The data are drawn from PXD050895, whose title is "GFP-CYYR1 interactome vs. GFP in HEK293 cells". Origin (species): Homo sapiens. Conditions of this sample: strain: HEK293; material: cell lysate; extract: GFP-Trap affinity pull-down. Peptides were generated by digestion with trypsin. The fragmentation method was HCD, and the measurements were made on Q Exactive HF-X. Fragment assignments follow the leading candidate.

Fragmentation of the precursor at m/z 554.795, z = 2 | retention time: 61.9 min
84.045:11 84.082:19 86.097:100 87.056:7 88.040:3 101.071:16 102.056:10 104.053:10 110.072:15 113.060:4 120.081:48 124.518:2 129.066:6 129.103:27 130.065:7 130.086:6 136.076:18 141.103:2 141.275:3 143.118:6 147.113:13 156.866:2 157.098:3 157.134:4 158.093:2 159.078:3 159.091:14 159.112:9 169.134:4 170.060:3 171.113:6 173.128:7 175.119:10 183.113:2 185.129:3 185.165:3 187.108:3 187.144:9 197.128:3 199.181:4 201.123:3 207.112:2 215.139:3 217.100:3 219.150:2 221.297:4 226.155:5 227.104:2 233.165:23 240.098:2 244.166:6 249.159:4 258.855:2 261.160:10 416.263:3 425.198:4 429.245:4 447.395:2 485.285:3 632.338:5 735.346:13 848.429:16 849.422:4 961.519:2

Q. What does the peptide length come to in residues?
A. Its length is 10 residues.

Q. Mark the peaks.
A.
Imm-L/I: 86.097
Imm-D: 88.040
Imm-F: 120.081
int(VA-CO): 143.118
y1-NH3+: 158.093
int(VA): 171.113
y1+: 175.119
int(IC): 217.100
a2+: 233.165
b2+: 261.160
y4+: 416.263
y6+: 632.338
y7+: 735.346
y8+: 848.429
y9+: 961.519

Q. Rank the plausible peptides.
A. FLICTDVAAR
Confidence: secure

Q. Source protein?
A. ATP-dependent RNA helicase DDX1 (DDX1, Q92499), residues 568 to 577.

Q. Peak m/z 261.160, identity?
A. Assignment for m/z 261.160: b2+, i.e. the first 2 residues (FL), charge 1+.